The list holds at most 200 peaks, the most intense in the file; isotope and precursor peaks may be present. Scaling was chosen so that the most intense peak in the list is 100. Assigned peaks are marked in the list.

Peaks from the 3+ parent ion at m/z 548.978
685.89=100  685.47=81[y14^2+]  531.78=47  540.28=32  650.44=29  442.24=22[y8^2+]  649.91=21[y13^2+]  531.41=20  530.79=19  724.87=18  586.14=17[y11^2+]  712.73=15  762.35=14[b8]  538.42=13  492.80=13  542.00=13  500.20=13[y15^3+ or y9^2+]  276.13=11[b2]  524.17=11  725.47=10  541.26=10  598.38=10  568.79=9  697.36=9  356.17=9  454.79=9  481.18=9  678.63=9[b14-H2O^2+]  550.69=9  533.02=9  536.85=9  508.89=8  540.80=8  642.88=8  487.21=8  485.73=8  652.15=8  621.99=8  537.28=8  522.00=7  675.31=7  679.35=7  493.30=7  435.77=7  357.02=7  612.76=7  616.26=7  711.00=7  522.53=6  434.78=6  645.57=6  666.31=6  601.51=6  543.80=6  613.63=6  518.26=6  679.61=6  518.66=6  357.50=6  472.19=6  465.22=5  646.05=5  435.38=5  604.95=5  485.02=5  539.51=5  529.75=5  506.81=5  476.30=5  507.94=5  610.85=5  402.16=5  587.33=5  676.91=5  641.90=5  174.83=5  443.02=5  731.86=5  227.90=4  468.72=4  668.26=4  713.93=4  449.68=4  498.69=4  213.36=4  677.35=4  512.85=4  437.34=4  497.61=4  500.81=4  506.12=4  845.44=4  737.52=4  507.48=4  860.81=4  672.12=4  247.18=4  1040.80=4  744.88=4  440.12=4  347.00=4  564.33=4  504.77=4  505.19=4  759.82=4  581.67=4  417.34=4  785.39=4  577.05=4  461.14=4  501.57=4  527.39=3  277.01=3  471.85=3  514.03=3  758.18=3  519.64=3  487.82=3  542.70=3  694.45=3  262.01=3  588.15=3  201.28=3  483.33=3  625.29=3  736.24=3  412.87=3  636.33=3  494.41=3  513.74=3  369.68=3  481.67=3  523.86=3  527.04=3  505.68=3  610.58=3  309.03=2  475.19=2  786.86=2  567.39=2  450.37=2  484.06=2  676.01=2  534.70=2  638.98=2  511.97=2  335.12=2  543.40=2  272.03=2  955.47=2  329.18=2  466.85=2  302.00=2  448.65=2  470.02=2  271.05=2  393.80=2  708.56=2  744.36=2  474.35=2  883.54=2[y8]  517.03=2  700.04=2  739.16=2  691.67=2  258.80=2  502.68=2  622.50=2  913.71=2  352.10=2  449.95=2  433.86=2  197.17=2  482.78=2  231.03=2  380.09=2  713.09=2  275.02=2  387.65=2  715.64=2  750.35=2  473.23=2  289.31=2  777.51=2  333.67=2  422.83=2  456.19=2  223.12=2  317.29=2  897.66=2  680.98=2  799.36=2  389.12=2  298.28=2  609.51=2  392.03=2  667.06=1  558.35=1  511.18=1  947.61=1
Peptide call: FKAGATADLGVSVRPR
ID confidence: 90%
PTMs: none
Molecular formula: C72H121N23O21
Calculated mass: 1643.9107 Da
Bonds covered: 4 of 15
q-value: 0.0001
Species: Escherichia coli
Order not fixed by the main ion series: F1-K2, G4-A5, T6-D8, L9-R16

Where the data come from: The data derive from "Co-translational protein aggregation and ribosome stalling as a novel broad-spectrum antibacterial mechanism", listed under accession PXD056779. The sample was obtained from Escherichia coli. Sample conditions: material: cells. Protein cleavage by trypsin. MS/MS acquired on LTQ Orbitrap Elite. Low-resolution MS/MS; allow 0.5 m/z on fragment masses.